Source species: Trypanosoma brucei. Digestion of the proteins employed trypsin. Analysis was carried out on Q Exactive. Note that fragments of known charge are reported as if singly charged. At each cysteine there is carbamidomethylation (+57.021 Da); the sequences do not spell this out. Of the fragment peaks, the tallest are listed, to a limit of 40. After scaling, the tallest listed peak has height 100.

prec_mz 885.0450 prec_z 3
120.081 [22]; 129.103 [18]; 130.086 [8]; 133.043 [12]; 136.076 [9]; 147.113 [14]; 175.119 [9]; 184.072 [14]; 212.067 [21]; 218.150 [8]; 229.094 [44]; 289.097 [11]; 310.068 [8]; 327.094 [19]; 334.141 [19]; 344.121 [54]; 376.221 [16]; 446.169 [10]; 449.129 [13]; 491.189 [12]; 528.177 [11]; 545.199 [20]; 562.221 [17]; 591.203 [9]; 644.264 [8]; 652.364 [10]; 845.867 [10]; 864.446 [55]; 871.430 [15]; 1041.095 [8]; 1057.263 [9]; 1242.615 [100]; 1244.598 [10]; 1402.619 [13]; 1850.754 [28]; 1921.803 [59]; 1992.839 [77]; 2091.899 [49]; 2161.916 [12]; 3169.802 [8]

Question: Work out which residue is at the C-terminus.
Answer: K, lysine.

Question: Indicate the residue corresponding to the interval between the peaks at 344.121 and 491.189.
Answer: The match is phenylalanine (F): gap 147.068, residue mass 147.068.

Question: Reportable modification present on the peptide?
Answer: Nope.

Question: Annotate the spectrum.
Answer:
immonium F 120.08
y1-H2O 129.10
y1-NH3 130.09
immonium C(cam) 133.04
immonium Y 136.08
y1 147.11
b2-NH3 212.07
y2 218.15
b2 229.09
int(CGA) 289.10
b3-NH3 327.09
int(DFA) 334.14
b3 344.12
y4 376.22
int(ACCG) 449.13
b4 491.19
b5-NH3 545.20
b5 562.22
b6-NH3 644.26
y6 652.36
y16^2+ 845.87
y8 864.45
y12 1242.62
y17 1850.75
y18 1921.80
y19 1992.84
y20 2091.90

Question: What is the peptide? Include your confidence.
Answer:
1. NNDFAVAACCGACPGSHPDLYSAAK (99%)

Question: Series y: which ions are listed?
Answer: y1, y2, y4, y6, y8, y12, y16, y17, y18, y19 and y20.

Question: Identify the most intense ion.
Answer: What appears at m/z 1242.615 is y12, namely the last 12 residues (PGSHPDLYSAAK), charge 1+.

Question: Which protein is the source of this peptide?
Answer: Variant-surface-glycoprotein phospholipase C (P09194), residues 261 to 285.